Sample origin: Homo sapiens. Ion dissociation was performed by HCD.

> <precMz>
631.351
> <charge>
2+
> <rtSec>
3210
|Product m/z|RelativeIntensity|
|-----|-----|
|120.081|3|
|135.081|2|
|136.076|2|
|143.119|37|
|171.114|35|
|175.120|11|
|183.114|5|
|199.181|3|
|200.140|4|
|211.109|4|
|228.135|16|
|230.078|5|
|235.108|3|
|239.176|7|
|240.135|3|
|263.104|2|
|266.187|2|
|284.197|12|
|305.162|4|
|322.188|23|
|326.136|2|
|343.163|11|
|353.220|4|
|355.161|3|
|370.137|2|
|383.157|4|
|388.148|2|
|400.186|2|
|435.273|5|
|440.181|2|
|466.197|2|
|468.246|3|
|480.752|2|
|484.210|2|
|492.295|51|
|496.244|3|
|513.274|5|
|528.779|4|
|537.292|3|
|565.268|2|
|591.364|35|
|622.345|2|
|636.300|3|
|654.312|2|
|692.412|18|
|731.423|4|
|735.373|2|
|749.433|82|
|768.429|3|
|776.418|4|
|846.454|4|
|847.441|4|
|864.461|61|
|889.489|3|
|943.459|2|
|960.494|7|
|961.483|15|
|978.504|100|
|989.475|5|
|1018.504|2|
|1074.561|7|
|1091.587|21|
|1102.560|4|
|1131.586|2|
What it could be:
1. GLLNDGTVGIFR - 99%
Modified residues: none
Chemical formula: C56H92N16O17
Calculated mass: 1260.6826 Da
Share of listed intensity explained: 87%
From protein: Protein zyg-11 homolog B (ZYG11B, Q9C0D3)
Protein positions: 66-77
Organism: Homo sapiens
Neutral mass: 1260.687 Da
Ion assignments:
mz,ion
175.120,y1+
322.188,y2+
435.273,y3+
492.295,y4+
591.364,y5+
692.412,y6+
749.433,y7+
864.461,y8+
978.504,y9+
1091.587,y10+
171.114,b2+
284.197,b3+
513.274,b5+
305.162,y2-NH3+
731.423,y7-H2O+
846.454,y8-H2O+
847.441,y8-NH3+
960.494,y9-H2O+
961.483,y9-NH3+
480.752,y9-H2O++
1074.561,y10-NH3+
537.292,y10-H2O++
266.187,b3-H2O+
496.244,b5-NH3+
654.312,b7-NH3+
143.119,a2+
622.345,precursor-H2O++
200.140,int(LN-CO)
228.135,int(LN)
230.078,int(ND)
343.163,int(LND)
388.148,int(NDGT)
400.186,int(LNDG)
120.081,immonium F